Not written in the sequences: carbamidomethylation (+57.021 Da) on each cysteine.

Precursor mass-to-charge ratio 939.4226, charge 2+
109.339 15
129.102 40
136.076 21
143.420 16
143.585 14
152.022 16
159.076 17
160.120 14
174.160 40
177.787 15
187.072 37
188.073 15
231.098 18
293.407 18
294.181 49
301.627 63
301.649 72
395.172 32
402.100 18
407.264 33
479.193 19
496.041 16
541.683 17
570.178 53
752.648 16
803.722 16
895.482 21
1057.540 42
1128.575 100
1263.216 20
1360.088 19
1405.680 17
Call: DAGDNNYAYEMNLIFK (confidence 0.90)
Calculated monoisotopic mass: 1876.8302 Da
Precursor error: +0.3 ppm
Share of listed intensity explained: 44%
Backbone bonds with an ion: 6 of 15
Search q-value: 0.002
Precursor neutral mass: 1876.831 Da
Peak identities:
ion	m/z
y1-18	129.102
imm Y	136.076
a2	159.076
b2	187.072
y2	294.181
y3	407.264
b6-17	570.178
y8	1057.540
y9	1128.575
y11	1405.680

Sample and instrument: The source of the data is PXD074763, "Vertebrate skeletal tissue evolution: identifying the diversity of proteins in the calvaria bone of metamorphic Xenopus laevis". Organism: Xenopus laevis. Sample details: material: calvaria bone (frontoparietal); time: stage NF60 (metamorphic tadpole). Digestion enzyme: trypsin. The measurements were made on Q Exactive HF-X. Fragment m/z values are singly charged equivalents where a charge could be assigned, and as recorded otherwise.